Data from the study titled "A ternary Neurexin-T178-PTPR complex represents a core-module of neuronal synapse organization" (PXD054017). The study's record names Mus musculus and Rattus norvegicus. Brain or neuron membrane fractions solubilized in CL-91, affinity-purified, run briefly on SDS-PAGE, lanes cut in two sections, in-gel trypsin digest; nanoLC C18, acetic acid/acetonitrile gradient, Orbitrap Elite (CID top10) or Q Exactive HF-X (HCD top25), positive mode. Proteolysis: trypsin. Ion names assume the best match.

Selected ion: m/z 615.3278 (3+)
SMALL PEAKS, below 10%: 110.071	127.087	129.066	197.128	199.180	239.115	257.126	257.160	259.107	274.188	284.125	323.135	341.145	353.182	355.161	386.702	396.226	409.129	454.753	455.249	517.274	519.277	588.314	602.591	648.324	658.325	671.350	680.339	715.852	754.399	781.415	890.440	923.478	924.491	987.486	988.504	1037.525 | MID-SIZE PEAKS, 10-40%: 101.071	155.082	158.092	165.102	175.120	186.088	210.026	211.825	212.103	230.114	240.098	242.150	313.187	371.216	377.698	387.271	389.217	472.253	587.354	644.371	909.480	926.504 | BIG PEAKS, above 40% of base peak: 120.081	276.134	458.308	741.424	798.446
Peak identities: y1 +R at 175.120, y2 +V at 274.188, y3 +I at 387.271, y4 +A at 458.308, y5 +E at 587.354, y6 +G at 644.371, y7 +P at 741.424, y7 2+ at 371.216, y8 +G at 798.446, y9 +Q at 926.504, b2 +FQ at 276.134, b3 +L at 389.217, b4 +Q at 517.274, b5 +A at 588.314, y1-NH3 at 158.092, y2-NH3 at 257.160, y8-NH3 at 781.415, y9-NH3 at 909.480, y9-H2O 2+ at 454.753, y10-NH3 2+ at 519.277, b2-NH3 at 259.107, b6-H2O at 671.350, internal GP-CO at 127.087, internal GP at 155.082, internal QG at 186.088, internal GPG at 212.103, internal TQ at 230.114, internal QL at 242.150, internal QQ at 257.126, internal PGE at 284.125, internal LQA at 313.187, internal GPGE at 341.145, internal PGEA at 355.161, imm Q at 101.071, imm F at 120.081
Peptide call: FQLQATTQQGPGEAIVR
Confidence in the match: firm
Runners-up: none close
PTMs: none; Chemical formula: C80H130N24O26; Theoretical neutral mass: 1842.9588 Da; Precursor error: +1.5 ppm; Matched intensity: 76%; Precursor neutral mass: 1842.962 Da